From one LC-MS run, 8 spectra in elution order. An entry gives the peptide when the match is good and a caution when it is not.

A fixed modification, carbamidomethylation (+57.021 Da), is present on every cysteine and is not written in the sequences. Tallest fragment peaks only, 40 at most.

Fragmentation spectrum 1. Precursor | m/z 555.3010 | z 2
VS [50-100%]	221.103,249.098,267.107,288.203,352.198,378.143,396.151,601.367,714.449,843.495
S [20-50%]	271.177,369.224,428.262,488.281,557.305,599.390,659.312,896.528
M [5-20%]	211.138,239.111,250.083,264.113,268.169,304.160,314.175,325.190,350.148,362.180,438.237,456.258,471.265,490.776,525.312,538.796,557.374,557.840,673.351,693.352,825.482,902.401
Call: EHEILAEIR (99%)
Chemical formula: C48H80N14O16 | Matched intensity: 57% | Bonds covered: 7 of 8
Peak labels: y2 = 288.203 | y4 = 488.281 | y5 = 601.367 | y6 = 714.449 | y7 = 843.495 | y8^2 = 490.776 | b2 = 267.107 | b3 = 396.151 | b6 = 693.352 | y2-NH3 = 271.177 | y4-NH3 = 471.265 | y7-H2O = 825.482 | b2-H2O = 249.098 | b3-H2O = 378.143 | a2 = 239.111

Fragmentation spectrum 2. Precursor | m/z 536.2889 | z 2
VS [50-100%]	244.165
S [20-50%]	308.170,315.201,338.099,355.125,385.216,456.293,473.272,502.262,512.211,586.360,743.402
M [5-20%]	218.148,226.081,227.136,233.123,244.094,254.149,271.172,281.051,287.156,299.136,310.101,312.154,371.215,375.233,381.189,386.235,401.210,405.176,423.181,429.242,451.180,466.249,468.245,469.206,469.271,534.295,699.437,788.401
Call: ENELLSAAPK (99%)
Chemical formula: C46H78N12O17 | Matched intensity: 34% | Bonds covered: 7 of 9
Peak labels: y2 = 244.165 | y3 = 315.201 | y4 = 386.235 | y5 = 473.272 | y6 = 586.360 | y7 = 699.437 | b2 = 244.094 | y2-NH3 = 227.136 | b2-H2O = 226.081 | b3-H2O = 355.125

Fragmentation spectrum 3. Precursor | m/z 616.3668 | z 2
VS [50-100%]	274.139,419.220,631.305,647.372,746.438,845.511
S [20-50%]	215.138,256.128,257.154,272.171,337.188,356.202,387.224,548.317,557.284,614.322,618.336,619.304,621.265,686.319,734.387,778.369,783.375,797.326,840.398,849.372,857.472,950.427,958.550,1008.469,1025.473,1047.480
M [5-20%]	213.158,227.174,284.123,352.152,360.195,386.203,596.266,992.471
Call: SSVLVVGSAATLK (90%)
Chemical formula: C54H98N14O18 | Matched intensity: 28% | Bonds covered: 4 of 12
Peak labels: y7 = 647.372 | y8 = 746.438 | y9 = 845.511 | b3 = 274.139 | b4 = 387.224 | b3-H2O = 256.128

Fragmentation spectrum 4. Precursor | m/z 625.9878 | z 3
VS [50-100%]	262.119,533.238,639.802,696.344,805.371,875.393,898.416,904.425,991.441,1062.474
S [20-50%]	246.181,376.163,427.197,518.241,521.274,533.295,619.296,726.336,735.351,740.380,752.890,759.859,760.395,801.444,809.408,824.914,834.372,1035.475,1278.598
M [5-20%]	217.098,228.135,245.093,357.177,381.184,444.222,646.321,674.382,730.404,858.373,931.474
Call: NLETMDKLEQAQNTIK (90%)
Chemical formula: C78H134N22O29S | Matched intensity: 10% | Bonds covered: 4 of 15
Peak labels: y6 = 674.382 | y8 = 931.474 | y13^2 = 760.395 | y14^2 = 824.914 | b2 = 228.135 | b3 = 357.177

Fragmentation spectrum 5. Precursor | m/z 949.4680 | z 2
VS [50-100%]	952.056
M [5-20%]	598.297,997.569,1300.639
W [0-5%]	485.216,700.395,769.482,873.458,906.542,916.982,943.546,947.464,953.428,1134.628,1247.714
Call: AEFHLPSITAEEATPER (60%) / something unlisted (40%)
Peak labels: y12 = 1300.639 | b4 = 485.216 | b5 = 598.297

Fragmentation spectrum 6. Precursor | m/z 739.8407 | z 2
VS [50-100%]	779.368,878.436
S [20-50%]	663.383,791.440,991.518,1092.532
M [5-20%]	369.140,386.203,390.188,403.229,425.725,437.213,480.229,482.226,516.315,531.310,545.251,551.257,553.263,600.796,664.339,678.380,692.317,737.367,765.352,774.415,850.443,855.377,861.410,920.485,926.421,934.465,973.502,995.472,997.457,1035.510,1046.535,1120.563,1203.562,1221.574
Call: [Gln->pyro-Glu]-QQELAAYFTHCK (99%)
Chemical formula: C66H95N17O20S | Matched intensity: 26% | Bonds covered: 6 of 11
Peak labels: y4 = 545.251 | y5 = 692.317 | y6 = 855.377 | y7 = 926.421 | y8 = 997.457 | b3 = 369.140 | b4 = 482.226 | b5 = 553.263 | y9-H2O = 1092.532 | y10-H2O = 1221.574

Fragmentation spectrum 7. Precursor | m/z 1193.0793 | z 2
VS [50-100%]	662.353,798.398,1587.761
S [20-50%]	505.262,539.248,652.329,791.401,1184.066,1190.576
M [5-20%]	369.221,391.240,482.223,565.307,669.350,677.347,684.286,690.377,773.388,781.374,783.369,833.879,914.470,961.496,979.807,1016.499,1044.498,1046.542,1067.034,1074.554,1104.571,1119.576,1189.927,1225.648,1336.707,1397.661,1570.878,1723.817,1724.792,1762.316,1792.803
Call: QEQLGLEPEQEAELEPSSLMK (90%)
Chemical formula: C101H165N25O39S | Matched intensity: 66% | Bonds covered: 7 of 20
Peak labels: y3 = 391.240 | y5 = 565.307 | y6 = 662.353 | y7 = 791.401 | y10 = 1104.571 | y14 = 1587.761 | b6 = 669.350 | b7 = 798.398 | b15 = 1723.817 | y7-H2O = 773.388 | y9-NH3 = 1016.499 | b4-NH3 = 482.223 | b5-NH3 = 539.248 | b6-NH3 = 652.329 | b7-NH3 = 781.374 | precursor-H2O^2 = 1184.066 | int PEQEAE = 684.286

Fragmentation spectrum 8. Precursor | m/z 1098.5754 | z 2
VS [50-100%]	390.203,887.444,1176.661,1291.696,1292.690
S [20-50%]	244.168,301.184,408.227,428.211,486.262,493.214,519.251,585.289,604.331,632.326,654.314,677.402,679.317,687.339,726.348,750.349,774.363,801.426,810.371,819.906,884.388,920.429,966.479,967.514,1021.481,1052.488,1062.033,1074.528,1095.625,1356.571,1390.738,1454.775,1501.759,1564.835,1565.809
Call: FELELSSVDPSTTLLEFLR (90%)
Chemical formula: C100H158N22O33 | Matched intensity: 38% | Bonds covered: 7 of 18
Peak labels: y5 = 677.402 | y10 = 1176.661 | y11 = 1291.696 | y12 = 1390.738 | y14 = 1564.835 | b3 = 390.203 | b4 = 519.251 | b5 = 632.326 | b8-H2O = 887.444 | b14-H2O = 1501.759 | y11 iso1 = 1292.690

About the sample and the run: Sample: Arabidopsis thaliana. Sample conditions: extract: IgG bead affinity purification, in-gel tryptic digest. The enzyme used for digestion was trypsin. Measured on maXis.